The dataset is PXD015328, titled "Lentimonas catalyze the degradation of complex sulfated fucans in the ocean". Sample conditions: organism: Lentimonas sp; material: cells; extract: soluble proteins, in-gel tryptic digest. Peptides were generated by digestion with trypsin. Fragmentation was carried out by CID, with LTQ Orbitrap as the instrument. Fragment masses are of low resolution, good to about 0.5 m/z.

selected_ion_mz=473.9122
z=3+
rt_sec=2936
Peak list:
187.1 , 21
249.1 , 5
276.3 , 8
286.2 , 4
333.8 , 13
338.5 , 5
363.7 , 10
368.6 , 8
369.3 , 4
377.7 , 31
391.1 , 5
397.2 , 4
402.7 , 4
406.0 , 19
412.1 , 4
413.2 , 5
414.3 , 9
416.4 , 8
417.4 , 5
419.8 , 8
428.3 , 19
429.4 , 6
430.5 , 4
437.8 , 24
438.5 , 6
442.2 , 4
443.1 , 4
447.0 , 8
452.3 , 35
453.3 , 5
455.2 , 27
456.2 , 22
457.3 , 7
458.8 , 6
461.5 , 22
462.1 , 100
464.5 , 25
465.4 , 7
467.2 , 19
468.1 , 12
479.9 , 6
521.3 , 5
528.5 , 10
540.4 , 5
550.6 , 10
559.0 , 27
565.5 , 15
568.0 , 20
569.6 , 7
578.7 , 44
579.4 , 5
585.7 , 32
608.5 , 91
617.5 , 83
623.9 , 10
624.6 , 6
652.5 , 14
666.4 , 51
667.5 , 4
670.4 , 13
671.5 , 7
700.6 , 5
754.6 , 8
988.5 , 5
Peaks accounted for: 452.3 -> y3 +NYR | 565.5 -> y4 +I | 666.4 -> y5 +T | 333.8 -> y5++ | 447.0 -> y7++ +PE | 568.0 -> y9++ +KN | 617.5 -> y10++ +V | 455.2 -> y11+++ +E | 187.1 -> b2 +GE | 286.2 -> b3 +V | 414.3 -> b4 +K | 528.5 -> b5 +N | 754.6 -> b7 +PE | 377.7 -> b7++ | 428.3 -> b8++ +T | 437.8 -> y7-H2O++ | 559.0 -> y9-H2O++ | 397.2 -> b4-NH3 | 453.3 -> y3 iso1 | 667.5 -> y5 iso1
Putative peptide: GEVKNPETINYR
Assignment confidence: secure, 99%
PTMs: none; Chemical formula: C61H98N18O21; Error: -0.4 ppm; Share of listed intensity explained: 41%; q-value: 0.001